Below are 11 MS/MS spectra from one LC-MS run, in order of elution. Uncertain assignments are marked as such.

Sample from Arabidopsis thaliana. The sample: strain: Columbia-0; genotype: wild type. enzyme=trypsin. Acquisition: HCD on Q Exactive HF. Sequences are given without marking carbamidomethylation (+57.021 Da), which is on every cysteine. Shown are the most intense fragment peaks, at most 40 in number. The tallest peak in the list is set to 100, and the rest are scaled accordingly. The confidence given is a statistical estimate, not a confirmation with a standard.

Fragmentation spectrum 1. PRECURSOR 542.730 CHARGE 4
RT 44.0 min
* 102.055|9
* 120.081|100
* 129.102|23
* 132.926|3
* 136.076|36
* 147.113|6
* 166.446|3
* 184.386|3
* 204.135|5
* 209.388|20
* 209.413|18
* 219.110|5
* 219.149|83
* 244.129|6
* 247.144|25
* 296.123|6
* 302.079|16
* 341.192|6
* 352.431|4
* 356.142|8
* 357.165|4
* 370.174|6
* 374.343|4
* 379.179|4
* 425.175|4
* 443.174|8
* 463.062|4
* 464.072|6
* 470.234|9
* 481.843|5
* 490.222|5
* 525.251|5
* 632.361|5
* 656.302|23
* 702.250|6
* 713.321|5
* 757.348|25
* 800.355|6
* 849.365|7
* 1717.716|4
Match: not identified

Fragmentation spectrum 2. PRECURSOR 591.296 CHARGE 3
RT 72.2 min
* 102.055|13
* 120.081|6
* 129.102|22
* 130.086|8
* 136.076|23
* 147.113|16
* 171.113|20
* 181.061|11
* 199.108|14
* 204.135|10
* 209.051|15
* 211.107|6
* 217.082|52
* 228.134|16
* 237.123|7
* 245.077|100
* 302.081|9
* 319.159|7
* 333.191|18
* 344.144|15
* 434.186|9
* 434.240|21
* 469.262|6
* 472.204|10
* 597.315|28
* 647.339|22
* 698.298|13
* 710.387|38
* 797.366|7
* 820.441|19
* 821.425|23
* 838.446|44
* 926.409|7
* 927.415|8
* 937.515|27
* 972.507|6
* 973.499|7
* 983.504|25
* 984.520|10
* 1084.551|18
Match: unassigned
Seems to contain ions of: KFEIEPVEVTYDDGK, 3+, precursor 590.29. Ions: y1 147.113, y2 204.135, y3 319.159, y4 434.186, b5 647.339, y6 698.298, y7 797.366, y8 926.409, b8 972.507

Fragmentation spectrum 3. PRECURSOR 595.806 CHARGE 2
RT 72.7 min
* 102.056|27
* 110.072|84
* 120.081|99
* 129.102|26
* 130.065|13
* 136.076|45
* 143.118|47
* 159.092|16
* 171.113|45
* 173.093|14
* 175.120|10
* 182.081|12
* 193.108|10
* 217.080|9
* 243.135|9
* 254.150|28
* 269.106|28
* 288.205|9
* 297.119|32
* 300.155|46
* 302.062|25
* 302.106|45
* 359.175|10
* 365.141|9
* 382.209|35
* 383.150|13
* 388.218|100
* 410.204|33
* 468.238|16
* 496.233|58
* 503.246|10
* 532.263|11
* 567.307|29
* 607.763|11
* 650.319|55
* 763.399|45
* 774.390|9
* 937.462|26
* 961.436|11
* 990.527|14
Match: EAGGLIFDPSGK, 90%
PTMs: none
Peak annotations:
y4: 388.218
y5: 503.246
y6: 650.319
y7: 763.399
y7^2: 382.209
y10: 990.527
y1-H2O: 129.102
b4-H2O: 297.119
b5-H2O: 410.204
a1: 102.056
a2: 173.093
immonium F: 120.081

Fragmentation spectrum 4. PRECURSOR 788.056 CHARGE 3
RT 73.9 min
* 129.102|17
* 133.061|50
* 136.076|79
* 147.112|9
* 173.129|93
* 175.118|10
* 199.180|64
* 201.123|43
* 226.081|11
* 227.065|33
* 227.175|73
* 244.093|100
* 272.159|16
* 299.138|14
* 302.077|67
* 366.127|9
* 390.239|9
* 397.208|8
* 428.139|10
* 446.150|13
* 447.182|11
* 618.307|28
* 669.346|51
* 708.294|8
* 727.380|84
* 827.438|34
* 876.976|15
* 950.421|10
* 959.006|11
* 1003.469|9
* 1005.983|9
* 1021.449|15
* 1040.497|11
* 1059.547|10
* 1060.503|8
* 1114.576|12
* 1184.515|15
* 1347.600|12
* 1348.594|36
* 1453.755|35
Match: unassigned

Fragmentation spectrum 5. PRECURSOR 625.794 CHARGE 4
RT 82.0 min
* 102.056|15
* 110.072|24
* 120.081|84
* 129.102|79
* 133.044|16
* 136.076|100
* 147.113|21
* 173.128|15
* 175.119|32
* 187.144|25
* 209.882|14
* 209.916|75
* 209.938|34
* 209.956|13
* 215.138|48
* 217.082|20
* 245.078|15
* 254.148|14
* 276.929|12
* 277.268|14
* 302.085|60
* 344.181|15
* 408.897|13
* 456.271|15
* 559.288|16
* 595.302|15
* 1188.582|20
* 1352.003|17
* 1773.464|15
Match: unidentified

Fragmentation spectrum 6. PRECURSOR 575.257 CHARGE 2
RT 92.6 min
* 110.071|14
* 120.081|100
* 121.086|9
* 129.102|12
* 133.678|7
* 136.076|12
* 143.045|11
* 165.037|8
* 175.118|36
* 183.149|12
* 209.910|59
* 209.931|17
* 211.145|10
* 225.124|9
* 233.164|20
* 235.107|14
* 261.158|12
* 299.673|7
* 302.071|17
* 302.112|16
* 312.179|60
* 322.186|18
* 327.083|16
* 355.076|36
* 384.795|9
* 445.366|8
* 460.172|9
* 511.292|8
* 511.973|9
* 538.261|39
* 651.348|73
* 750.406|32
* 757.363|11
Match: no peptide assigned

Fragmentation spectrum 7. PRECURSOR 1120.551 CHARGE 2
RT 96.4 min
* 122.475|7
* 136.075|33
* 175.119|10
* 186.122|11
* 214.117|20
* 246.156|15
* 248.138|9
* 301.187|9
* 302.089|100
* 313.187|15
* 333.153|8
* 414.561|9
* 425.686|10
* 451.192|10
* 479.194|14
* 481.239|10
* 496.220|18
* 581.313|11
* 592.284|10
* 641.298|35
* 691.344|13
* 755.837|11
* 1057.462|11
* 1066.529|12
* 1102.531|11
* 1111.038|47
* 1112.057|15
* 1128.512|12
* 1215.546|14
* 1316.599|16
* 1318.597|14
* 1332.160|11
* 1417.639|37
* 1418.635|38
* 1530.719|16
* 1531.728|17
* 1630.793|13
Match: no peptide assigned

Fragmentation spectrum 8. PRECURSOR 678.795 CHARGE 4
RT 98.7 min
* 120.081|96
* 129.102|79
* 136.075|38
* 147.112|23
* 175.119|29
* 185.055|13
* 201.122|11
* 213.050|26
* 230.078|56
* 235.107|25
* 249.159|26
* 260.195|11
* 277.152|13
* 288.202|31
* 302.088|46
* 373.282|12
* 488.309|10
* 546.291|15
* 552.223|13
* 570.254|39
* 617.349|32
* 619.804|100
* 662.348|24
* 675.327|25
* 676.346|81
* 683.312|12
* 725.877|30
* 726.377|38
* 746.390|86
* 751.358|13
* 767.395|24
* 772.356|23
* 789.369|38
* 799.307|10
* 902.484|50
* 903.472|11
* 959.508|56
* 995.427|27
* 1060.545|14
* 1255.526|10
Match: unassigned
Seems to contain ions of: YLVQHHM(+15.99)VDVIVTTTGGVEEDLIK, 4+, precursor 678.85. Ions: y1 147.112, y2 260.195, b2 277.152, y3 373.282, y4 488.309, y5 617.349, y6 746.390, y8 902.484, y9 959.508

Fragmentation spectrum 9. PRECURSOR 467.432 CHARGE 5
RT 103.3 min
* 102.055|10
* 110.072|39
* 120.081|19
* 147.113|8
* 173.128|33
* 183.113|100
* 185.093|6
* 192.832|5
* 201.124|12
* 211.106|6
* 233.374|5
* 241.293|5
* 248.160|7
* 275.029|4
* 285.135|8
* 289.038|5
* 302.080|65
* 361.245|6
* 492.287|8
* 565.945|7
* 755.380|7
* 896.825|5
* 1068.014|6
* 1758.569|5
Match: unidentified

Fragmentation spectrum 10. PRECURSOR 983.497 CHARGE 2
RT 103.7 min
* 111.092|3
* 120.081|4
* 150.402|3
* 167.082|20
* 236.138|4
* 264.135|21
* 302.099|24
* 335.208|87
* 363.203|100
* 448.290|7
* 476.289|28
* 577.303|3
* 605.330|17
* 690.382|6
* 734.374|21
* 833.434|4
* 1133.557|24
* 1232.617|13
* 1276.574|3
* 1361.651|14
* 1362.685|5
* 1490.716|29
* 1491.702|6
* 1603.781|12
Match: unidentified

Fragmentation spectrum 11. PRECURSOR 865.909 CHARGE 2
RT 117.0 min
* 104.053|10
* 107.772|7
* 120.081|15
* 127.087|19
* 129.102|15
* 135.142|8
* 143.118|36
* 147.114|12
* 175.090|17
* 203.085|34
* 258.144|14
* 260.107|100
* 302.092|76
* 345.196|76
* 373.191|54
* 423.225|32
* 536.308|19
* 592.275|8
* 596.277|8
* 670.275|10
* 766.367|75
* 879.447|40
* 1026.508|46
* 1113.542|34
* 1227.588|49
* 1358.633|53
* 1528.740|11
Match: not identified